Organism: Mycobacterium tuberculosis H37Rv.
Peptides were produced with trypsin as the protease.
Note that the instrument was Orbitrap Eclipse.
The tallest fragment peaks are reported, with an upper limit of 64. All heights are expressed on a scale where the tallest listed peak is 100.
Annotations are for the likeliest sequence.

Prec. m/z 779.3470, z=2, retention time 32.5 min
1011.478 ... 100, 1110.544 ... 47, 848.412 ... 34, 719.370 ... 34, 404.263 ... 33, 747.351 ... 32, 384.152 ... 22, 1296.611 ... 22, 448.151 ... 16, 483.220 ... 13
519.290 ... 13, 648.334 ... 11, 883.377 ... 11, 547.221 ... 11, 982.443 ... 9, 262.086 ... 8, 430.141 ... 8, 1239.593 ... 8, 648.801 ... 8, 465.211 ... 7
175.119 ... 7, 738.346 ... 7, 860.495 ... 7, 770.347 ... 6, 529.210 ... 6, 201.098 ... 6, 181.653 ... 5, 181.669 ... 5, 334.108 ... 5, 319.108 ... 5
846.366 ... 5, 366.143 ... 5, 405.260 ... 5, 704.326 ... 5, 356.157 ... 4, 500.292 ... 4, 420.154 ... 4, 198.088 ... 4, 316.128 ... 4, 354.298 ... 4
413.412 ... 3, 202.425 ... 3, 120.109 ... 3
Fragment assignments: 198.088 b3-CH4SO | 262.086 b3 | 319.108 b4 | 334.108 internal M[Oxidation]GE | 384.152 b5-CH4SO | 404.263 y3 | 420.154 a5 | 430.141 b5-H2O | 448.151 b5 | 483.220 b6-CH4SO | 519.290 y4 | 529.210 b6-H2O | 547.221 b6 | 648.334 y5 | 719.370 y6 | 747.351 p-CH4SO²⁺ | 770.347 p-H2O²⁺ | 846.366 b9-CH4SO | 848.412 y7 | 1011.478 y8 | 1110.544 y9 | 1239.593 y10 | 1296.611 y11
Top hit: GGM[Oxidation]GEVYEAEDTRK
Chance of being right: 99%
Molecular formula: C63H100N18O26S; Calculated mass: 1556.6777 Da; Bond coverage: 9 of 13; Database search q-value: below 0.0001; Protein match: Serine/threonine-protein kinase PknD (pknD, P9WI79); Observed mass: 1556.679 Da; Order not shown by the fragments: G1-M3, T12-K14